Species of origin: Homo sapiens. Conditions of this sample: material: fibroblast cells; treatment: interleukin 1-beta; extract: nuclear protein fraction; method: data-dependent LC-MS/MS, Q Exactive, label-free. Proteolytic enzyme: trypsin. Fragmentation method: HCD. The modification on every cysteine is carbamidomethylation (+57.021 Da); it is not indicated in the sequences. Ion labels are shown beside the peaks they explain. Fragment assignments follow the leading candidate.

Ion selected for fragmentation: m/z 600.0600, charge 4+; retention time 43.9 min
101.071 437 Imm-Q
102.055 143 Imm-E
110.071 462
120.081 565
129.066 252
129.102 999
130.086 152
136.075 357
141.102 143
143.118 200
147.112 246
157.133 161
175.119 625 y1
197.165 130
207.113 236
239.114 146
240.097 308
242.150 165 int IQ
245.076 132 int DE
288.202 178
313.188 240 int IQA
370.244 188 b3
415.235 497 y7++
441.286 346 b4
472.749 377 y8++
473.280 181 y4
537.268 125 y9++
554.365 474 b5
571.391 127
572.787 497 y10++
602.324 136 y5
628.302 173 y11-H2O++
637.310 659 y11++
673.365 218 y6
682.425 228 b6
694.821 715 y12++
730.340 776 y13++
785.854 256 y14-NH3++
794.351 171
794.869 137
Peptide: KIQALQQQADEAEDRAQ[Deamidated]GLQR
Certainty: 0.90
Also possible: KIQALQQQADEAEDRAQGLQ[Deamidated]R (confidence 0.05)
The doubt is over which residue is modified.
Modified residues: deamidation on Q17
Formula: C98H165N33O37
Calculated mass: 2396.2044 Da
Bond coverage: 15 of 20
Species: Homo sapiens
Precursor neutral mass: 2396.211 Da